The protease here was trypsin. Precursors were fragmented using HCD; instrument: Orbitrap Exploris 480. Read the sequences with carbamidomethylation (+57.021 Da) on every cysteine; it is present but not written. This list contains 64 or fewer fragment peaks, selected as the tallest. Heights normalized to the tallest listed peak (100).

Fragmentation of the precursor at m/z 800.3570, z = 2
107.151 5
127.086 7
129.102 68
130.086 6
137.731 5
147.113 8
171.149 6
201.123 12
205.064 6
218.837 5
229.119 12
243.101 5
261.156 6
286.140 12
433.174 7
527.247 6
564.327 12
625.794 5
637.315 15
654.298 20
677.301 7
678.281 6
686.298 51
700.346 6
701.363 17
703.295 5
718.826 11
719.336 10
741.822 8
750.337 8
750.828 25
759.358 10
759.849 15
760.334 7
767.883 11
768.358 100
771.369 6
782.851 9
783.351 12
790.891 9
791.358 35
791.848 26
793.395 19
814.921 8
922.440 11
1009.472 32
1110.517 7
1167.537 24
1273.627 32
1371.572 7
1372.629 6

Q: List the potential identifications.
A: VEGM(+15.99)GTSEGGDRFNK - 99%

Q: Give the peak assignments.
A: 129.102 y1-H2O; 130.086 y1-NH3; 147.113 y1; 201.123 a2; 205.064 int. GM(+15.99); 229.119 b2; 261.156 y2; 286.140 b3; 433.174 b4; 527.247 b6-CH4SO; 564.327 y4; 677.301 y13-H2O++; 678.281 b7; 686.298 y13++; 718.826 y14-CH4SO++; 741.822 y14-H2O++; 750.828 y14++; 768.358 precursor-CH4SO++; 791.358 precursor-H2O++; 791.848 precursor-NH3++; 793.395 y7; 922.440 y8; 1009.472 y9; 1110.517 y10; 1167.537 y11

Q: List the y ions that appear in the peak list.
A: y1, y2, y4, y7, y8, y9, y10, y11, y13 and y14.

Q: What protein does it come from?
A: TonB-dependent receptor (DWZ32_03395, A0A3E4IEM2, Bacteroides intestinalis), residues 387 to 401; number of other genes with the same peptide: 2.

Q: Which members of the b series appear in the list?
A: b2, b3, b4 and b7.

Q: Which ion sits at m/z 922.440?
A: m/z: 922.440 | Ion: y8 | Description: the last 8 residues (EGGDRFNK), charge 1+